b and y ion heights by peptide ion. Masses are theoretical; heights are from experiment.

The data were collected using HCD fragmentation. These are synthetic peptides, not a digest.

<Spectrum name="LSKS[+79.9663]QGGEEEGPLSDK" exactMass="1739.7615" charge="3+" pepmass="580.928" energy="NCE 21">
<x>147.113 201.123 262.140 280.158 308.669 349.172 434.184 437.711 498.705 559.309 563.227 591.737 616.330 696.806 745.373 770.830 797.835 814.346 867.361 874.415 1003.458</x>
<y>7 21 9 5 7 17 17 10 24 25 100 14 54 8 29 41 5 64 8 25 6</y>
<annotation>"y1" "b2" "y2" "y5++" "y6++" "y3" "b8++" "y8++" "b9++" "y5" "b10++" "b11++" "y6" "b13++" "y7" "y14++" "b15++" "y15++" "b8" "y8" "y9"</annotation>
</Spectrum>

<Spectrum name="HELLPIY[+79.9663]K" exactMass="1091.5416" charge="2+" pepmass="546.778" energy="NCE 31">
<x>147.113 267.109 295.668 380.193 390.142 493.277 503.227 590.330 600.279 703.414 713.363 826.447 946.443 955.490</x>
<y>10 55 3 21 44 30 6 4 100 11 23 33 5 16</y>
<annotation>"y1" "b2" "b5++" "b3" "y2" "b4" "y3" "b5" "y4" "b6" "y5" "y6" "b7" "y7"</annotation>
</Spectrum>

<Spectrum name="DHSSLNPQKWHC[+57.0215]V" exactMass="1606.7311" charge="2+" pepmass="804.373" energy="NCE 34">
<x>253.093 278.117 340.125 415.176 427.157 601.255 654.284 729.350</x>
<y>100 15 20 23 7 6 8 5</y>
<annotation>"b2" "y2" "b3" "y3" "b4" "y4" "b6" "y5"</annotation>
</Spectrum>

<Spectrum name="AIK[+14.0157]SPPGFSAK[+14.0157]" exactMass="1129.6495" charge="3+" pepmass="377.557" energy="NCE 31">
<x>161.128 185.128 207.639 232.166 233.637 256.166 304.692 310.674 319.198 327.239 359.200 414.271 466.266 473.771 511.324 523.287 530.313 620.340 665.398 717.393 804.425</x>
<y>33 10 2 27 2 14 2 5 61 3 6 86 31 12 22 100 3 55 14 10 6</y>
<annotation>"y1" "b2" "b4++" "y2" "y4++" "b5++" "b6++" "y6++" "y3" "b3" "y7++" "b4" "y4" "y9++" "b5" "y5" "y10++" "y6" "b7" "y7" "y8"</annotation>
</Spectrum>

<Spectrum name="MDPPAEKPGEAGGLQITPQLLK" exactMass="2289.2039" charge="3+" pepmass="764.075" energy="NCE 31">
<x>147.113 247.075 260.197 299.700 344.127 350.224 373.281 441.180 470.795 501.340 598.392 641.260 699.440 761.435 812.524 825.483 895.443 925.523 940.583 974.049 1022.576 1053.667 1110.688 1167.710 1238.747 1521.864</x>
<y>26 43 12 5 7 5 17 2 5 5 100 2 98 14 88 10 5 14 67 100 69 5 7 12 7 21</y>
<annotation>"y1" "b2" "y2" "y5++" "b3" "y6++" "y3" "b4" "y8++" "y4" "y5" "b6" "y6" "y15++" "y7" "y16++" "b18++" "y18++" "y8" "y19++" "y20++" "y9" "y10" "y11" "y12" "y15"</annotation>
</Spectrum>

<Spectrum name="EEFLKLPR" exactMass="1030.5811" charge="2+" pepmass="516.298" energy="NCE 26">
<x>175.119 257.179 259.092 272.172 313.721 385.256 387.255 406.161 451.777 513.351 519.245 626.435 647.340 760.424 773.503 902.546</x>
<y>5 3 40 36 8 57 92 35 30 100 9 53 3 10 52 3</y>
<annotation>"y1" "y4++" "b2" "y2" "y5++" "y3" "y6++" "b3" "y7++" "y4" "b4" "y5" "b5" "b6" "y6" "y7"</annotation>
</Spectrum>

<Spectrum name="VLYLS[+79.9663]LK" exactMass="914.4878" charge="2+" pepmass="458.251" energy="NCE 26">
<x>147.113 213.160 260.197 352.175 376.223 408.717 427.195 540.279 703.343 816.427</x>
<y>3 52 4 6 3 3 6 8 100 29</y>
<annotation>"y1" "b2" "y2" "y5++" "b3" "y6++" "y3" "y4" "y5" "y6"</annotation>
</Spectrum>

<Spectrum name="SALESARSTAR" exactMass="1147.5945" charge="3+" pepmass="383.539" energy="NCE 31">
<x>159.076 175.119 331.191 347.204 374.707 434.236 439.228 487.749 495.770 531.289</x>
<y>15 12 3 1 32 7 51 1 100 23</y>
<annotation>"b2" "y1" "y6++" "y3" "y7++" "y4" "y8++" "b10++" "y9++" "y10++"</annotation>
</Spectrum>

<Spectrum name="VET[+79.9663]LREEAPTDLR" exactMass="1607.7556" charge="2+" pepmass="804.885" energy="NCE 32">
<x>175.119 229.118 288.203 543.781 600.323 601.330 672.367 679.317 801.410 930.453 1321.567</x>
<y>9 2 100 9 20 8 8 2 4 6 8</y>
<annotation>"y1" "b2" "y2" "y9++" "y10++" "y5" "y6" "b5" "y7" "y8" "b11"</annotation>
</Spectrum>

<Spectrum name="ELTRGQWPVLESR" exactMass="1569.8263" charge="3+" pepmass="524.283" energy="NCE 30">
<x>175.119 243.134 262.151 343.185 350.703 391.194 436.225 484.751 504.278 557.304 603.346 614.333 664.857 685.363 700.399 721.399 871.442 886.478</x>
<y>7 4 17 1 38 10 6 9 66 2 35 1 21 30 100 6 25 2</y>
<annotation>"y1" "b2" "y2" "b6++" "y6++" "y3" "b7++" "b8++" "y4" "b5" "y5" "y10++" "y11++" "b6" "y6" "y12++" "b7" "y7"</annotation>
</Spectrum>